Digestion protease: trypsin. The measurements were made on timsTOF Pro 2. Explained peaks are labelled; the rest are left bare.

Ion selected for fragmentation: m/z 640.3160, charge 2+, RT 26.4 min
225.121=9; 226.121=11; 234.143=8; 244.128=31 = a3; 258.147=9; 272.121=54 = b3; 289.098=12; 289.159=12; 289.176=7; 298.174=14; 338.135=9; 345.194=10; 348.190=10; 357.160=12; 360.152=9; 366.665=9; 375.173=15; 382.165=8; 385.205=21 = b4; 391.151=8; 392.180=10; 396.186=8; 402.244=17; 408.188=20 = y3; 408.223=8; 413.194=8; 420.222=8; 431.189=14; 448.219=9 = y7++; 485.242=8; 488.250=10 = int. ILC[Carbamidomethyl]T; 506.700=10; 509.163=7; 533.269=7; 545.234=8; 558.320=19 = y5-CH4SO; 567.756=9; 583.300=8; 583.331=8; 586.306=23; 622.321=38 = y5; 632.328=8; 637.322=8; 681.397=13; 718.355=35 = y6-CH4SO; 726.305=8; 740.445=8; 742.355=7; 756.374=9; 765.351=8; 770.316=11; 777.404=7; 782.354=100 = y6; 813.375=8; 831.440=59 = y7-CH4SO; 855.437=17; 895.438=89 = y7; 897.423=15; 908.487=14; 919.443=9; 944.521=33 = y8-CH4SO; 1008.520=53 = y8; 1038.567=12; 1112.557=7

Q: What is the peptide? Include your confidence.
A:
  DGVILC[Carbamidomethyl]TLM[Oxidation]NK [0.99]

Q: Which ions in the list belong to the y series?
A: y3, y5, y6, y7 and y8.